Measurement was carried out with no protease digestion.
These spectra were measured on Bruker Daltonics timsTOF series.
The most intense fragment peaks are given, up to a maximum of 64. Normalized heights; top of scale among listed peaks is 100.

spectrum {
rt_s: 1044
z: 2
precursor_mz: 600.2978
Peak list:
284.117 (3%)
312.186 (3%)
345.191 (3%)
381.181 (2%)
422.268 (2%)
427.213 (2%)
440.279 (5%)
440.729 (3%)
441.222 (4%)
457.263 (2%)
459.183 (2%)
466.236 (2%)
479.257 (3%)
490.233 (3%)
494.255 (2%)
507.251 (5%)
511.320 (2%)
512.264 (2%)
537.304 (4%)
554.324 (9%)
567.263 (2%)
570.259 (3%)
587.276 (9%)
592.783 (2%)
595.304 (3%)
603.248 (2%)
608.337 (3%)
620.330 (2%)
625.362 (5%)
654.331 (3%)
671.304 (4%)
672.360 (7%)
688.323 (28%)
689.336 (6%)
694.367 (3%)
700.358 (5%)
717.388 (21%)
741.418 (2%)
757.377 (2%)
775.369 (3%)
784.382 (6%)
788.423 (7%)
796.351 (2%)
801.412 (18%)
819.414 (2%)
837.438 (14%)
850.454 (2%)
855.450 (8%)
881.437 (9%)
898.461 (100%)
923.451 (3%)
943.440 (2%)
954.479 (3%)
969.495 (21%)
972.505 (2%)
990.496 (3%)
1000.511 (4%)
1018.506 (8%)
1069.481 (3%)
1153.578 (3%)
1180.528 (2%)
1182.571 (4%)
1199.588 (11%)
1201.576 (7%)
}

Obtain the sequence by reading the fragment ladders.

The precursor at m/z 600.2978, charge 2+, has a neutral mass of 1198.581 Da.

y ions read from the C-terminal end; the starting point is water plus a proton (19.018):
y? 459.183: +440.165 = a stretch that the mass alone does not identify
y? 587.276: +128.093 = K
y? 688.323: +101.047 = T
y? 801.412: +113.089 = L/I
y? 898.461: +97.049 = P
y? 969.495: +71.034 = A
Last y -> MH+ (whole peptide): 230.09 = a gap that could be E + T, or M + V

b ions read from the N-terminal end; the starting point is a proton (1.007):
b? 512.264: +511.257 = a stretch that the mass alone does not identify
b? 741.418: +229.154 = a gap that could be K + T
b? 855.450: +114.032 = N
b? 1018.506: +163.056 = Y
The last b ion falls 163.07 short of MH+ minus water, which corresponds to Y

What the steps support is [gap 230.09]APLTKNYY; they leave the rest open. L is written for L/I.

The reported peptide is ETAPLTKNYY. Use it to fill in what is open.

230.09 = ET (calculated 230.090)
Calculated mass 1198.587 Da; observed 1198.581 Da.

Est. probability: 0.99
Fragment ions: 284.117 is b3-H2O; 312.186 is int. PLT; 440.279 is int. PLTK; 440.729 is y7-H2O++; 441.222 is y7-NH3++; 459.183 is y3; 494.255 is b5-H2O; 507.251 is int. TKNY; 512.264 is b5; 554.324 is int. PLTKN; 570.259 is y4-NH3; 587.276 is y4; 595.304 is b6-H2O; 671.304 is y5-NH3; 688.323 is y5; 689.336 is y5 13C; 717.388 is int. PLTKNY; 741.418 is b7; 784.382 is y6-NH3; 801.412 is y6; 837.438 is b8-H2O; 855.450 is b8; 881.437 is y7-NH3; 898.461 is y7; 969.495 is y8; 1000.511 is b9-H2O; 1018.506 is b9; 1199.588 is precursor